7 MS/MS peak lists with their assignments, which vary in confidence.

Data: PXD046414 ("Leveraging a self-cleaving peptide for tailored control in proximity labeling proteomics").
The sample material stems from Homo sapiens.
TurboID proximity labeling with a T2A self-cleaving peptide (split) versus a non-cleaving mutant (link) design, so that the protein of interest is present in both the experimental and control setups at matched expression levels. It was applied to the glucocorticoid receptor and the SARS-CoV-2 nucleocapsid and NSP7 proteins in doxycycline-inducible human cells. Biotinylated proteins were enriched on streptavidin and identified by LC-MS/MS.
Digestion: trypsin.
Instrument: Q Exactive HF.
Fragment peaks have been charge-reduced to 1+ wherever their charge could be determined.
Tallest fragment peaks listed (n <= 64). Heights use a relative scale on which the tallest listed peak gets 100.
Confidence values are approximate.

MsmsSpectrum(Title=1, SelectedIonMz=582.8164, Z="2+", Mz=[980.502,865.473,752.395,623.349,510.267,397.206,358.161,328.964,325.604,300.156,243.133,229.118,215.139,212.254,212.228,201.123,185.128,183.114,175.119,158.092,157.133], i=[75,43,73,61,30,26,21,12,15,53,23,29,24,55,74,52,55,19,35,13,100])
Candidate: not identified

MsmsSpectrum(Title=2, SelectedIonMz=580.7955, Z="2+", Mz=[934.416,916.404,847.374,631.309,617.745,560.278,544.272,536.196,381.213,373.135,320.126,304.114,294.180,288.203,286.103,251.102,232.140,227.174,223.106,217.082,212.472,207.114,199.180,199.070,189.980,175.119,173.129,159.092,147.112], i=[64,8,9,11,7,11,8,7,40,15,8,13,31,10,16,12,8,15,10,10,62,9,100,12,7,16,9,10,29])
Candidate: no confident match

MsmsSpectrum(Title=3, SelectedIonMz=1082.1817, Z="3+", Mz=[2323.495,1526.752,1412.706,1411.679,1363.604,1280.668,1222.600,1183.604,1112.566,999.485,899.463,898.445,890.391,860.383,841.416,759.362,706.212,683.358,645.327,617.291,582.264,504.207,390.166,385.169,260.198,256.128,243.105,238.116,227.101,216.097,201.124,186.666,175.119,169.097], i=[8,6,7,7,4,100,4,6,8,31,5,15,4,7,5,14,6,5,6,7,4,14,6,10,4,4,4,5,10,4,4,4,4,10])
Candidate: NEPEYNISQPGTEIFNMPAITGTGLMTYR
Match confidence: 0.90
Other contenders: none
Interpreted peaks:
* 1280.668 = y12
* 999.485 = y9
* 898.445 = y8
* 504.207 = int. PEYN
* 227.101 = int. EP
* 169.097 = int. PA
* 385.169 = int. PGTE
* 1112.566 = y10
* 860.383 = b7
* 617.291 = int. PEYNI
* 645.327 = int. PGTEIF
* 390.166 = int. PEY
* 1183.604 = y11
* 841.416 = y7
* 683.358 = y5
* 175.119 = y1
* 216.097 = a2
* 256.128 = int. PGT
* 201.124 = int. IS

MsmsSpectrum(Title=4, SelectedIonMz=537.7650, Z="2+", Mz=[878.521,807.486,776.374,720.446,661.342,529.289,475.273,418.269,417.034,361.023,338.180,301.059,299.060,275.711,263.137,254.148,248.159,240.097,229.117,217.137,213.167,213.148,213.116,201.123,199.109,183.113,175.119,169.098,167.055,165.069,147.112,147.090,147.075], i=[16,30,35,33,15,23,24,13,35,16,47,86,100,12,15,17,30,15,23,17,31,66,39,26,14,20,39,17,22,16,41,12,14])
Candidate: no peptide assigned

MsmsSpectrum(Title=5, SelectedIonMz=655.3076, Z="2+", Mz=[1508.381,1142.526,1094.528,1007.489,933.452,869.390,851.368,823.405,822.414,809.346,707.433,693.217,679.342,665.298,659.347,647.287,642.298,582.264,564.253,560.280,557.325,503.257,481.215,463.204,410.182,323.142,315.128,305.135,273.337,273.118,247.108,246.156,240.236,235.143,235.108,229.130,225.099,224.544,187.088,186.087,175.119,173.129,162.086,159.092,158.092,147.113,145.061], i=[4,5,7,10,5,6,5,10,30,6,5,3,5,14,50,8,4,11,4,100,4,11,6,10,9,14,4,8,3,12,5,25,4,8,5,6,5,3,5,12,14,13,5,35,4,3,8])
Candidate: no reliable match

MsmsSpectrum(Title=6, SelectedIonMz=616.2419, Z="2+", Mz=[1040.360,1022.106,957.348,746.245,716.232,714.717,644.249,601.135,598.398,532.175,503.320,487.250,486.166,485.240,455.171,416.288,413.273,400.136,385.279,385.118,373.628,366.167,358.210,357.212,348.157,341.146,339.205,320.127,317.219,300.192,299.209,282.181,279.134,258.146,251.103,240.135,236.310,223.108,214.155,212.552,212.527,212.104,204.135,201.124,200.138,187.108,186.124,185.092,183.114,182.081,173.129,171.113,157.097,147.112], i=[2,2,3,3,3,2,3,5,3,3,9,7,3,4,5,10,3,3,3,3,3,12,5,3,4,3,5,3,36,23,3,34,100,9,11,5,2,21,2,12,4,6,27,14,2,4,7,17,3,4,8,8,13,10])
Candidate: unassigned

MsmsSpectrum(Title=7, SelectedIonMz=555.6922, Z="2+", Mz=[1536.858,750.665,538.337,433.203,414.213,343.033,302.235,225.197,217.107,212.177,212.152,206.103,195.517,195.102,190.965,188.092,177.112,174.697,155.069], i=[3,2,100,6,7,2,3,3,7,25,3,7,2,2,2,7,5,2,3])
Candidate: not identified